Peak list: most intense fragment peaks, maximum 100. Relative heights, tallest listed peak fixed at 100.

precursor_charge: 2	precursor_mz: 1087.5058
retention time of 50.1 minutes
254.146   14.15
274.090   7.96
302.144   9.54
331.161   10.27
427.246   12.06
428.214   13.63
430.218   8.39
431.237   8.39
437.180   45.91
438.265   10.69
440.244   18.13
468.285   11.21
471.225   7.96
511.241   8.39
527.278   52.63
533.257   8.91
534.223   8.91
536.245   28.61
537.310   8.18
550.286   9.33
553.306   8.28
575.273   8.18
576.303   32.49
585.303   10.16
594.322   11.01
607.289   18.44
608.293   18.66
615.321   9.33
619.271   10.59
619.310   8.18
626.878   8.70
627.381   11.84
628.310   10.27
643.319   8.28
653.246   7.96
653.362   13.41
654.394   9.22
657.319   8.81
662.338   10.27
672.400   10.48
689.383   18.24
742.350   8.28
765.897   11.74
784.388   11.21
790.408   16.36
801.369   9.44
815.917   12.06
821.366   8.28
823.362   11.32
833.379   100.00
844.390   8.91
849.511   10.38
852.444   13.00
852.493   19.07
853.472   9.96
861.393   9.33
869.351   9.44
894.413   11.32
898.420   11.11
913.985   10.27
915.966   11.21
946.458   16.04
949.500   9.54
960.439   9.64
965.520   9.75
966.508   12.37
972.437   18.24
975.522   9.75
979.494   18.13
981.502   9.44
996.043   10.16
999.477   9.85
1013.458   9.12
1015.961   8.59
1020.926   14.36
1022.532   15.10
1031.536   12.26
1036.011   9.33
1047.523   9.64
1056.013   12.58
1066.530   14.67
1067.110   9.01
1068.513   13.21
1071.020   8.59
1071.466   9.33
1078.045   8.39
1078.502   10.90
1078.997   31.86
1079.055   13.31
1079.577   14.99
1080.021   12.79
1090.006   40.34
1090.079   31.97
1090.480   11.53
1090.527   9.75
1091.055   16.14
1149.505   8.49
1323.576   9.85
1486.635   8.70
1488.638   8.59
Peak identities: 437.18 = y3, 536.25 = y4, 607.29 = y5, 833.38 = y7, 946.46 = y8, 576.30 = b5, 689.38 = b6, 852.44 = b7, 999.48 = b8, 972.44 = y16-H2O++, 1078.50 = parent-H2O++, 1079.00 = parent-NH3++
Hits:
- LVFSEIYM[Oxidation]NDLPEAVM[Oxidation]DR: 0.99
Elemental formula: C95H148N22O32S2; Calculated mass: 2173.0071 Da; Precursor mass error: -4.6 ppm; Share of listed intensity explained: 25%; Bonds covered: 9 of 17; Observed mass: 2172.997 Da; Order not fixed by the main ion series: L1-E5, N9-D10, P12-E13, M16-R18

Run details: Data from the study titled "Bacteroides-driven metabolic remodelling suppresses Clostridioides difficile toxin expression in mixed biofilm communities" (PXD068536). Organism of origin: Phocaeicola dorei CL02T00C15. Conditions of this sample: strain: CL02T00C15; medium: SAB+ broth. The proteins had been digested by trypsin. Analysis was carried out on timsTOF Pro.